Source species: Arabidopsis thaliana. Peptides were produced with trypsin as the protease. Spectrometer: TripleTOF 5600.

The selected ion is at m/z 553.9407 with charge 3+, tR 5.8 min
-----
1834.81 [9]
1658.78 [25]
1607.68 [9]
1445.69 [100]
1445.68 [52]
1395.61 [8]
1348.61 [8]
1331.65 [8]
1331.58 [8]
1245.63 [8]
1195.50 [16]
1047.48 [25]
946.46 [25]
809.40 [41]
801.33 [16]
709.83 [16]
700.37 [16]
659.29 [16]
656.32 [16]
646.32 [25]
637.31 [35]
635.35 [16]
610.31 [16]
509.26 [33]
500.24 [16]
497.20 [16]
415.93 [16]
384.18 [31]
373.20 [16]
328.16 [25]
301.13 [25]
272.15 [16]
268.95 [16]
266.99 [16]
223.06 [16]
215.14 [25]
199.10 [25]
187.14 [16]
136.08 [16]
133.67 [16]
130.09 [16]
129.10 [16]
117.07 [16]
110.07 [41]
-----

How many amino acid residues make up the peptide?
Length: 14 residues.

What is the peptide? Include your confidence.
- LTPETATHYHFTNK, 99%

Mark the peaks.
* 110.07 = immonium H
* 129.10 = y1-H2O
* 130.09 = y1-NH3
* 136.08 = immonium Y
* 187.14 = a2
* 215.14 = b2
* 500.24 = internal-PETAT
* 509.26 = y4
* 610.31 = y10++
* 646.32 = y5
* 809.40 = y6
* 946.46 = y7
* 1047.48 = y8
* 1331.58 = y11-NH3
* 1348.61 = y11
* 1445.68 = y12